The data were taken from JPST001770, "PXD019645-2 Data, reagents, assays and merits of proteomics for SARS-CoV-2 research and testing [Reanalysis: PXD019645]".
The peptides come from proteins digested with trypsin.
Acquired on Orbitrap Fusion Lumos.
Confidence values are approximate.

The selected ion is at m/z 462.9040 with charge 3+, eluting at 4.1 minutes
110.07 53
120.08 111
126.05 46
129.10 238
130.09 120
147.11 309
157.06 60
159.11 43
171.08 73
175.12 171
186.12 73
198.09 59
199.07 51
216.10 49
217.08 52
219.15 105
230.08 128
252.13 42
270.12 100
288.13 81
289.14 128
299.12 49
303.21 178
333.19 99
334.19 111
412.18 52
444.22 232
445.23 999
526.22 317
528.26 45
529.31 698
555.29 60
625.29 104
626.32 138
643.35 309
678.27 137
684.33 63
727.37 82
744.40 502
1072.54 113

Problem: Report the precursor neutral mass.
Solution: Neutral mass: 1385.690 Da; formula: (m/z − 1.00728) × 3.

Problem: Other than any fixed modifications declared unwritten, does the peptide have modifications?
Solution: Modifications to report: none.

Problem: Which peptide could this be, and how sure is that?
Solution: QSVDNVTNPEKR
Confidence in the match: firm

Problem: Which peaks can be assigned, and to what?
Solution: y1 at 175.12, b2-H2O at 198.09, b2-NH3 at 199.07, b2 at 216.10, internal DN at 230.08, y2 at 303.21, b4-H2O at 412.18, b5-H2O at 526.22, y9-NH3^2+ at 528.26, y4 at 529.31, b6-H2O at 625.29, y5-NH3 at 626.32, y5 at 643.35, y6-NH3 at 727.37, y6 at 744.40, y9 at 1072.54

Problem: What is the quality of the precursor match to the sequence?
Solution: Using the theoretical m/z of 462.9039, one obtains an error of +0.2 ppm.

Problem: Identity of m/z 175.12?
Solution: mz=175.12; ion=y1; description=the last residue (R), charge 1+

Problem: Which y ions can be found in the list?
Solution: y1, y2, y4, y5, y6 and y9.

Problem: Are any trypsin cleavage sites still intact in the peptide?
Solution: 1 skipped, after K11.